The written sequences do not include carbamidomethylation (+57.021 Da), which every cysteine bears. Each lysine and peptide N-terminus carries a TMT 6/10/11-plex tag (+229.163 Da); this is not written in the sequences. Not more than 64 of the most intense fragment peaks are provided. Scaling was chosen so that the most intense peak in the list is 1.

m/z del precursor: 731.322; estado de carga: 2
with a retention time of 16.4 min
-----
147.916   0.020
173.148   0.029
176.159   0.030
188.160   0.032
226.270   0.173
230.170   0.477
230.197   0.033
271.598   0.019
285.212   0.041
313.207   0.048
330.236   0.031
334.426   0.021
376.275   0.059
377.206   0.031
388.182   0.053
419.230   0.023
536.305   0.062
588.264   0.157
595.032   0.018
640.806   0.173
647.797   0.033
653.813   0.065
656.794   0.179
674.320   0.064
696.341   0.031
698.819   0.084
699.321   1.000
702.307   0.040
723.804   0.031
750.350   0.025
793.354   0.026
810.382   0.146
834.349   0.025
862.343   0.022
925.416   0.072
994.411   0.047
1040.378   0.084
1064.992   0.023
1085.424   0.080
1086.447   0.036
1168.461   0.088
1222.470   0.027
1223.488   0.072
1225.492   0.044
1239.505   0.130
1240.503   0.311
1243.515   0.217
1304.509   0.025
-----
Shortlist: {"M[+15.9949]CDNCCK": "90%"}
Modified residues: oxidation on M1; Chemical formula: C50[13C]8H98N14[15N]2O19S4; Intensity explained: 48%; Species: Homo sapiens; Observed mass: 1460.629 Da
Assignments:
699.321: parent-64(2+)
230.170: cleaved tag
588.264: b3-64
810.382: y4
1085.424: y6
925.416: y5
536.305: y2
376.275: y1
702.307: b4-64
696.341: y3
377.206: b1
793.354: y4-17
862.343: b5-64

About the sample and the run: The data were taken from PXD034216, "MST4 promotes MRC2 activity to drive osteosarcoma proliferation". Species of origin: Homo sapiens. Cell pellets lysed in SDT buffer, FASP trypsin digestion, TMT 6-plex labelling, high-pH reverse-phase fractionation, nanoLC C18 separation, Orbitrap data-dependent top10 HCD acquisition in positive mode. Sample conditions: strain: SaOS-2; material: osteosarcoma cells; tmt mix: MST4 overexpression and empty vector control, three replicates each. Proteolytic enzyme: trypsin. Setup: Orbitrap Fusion, HCD.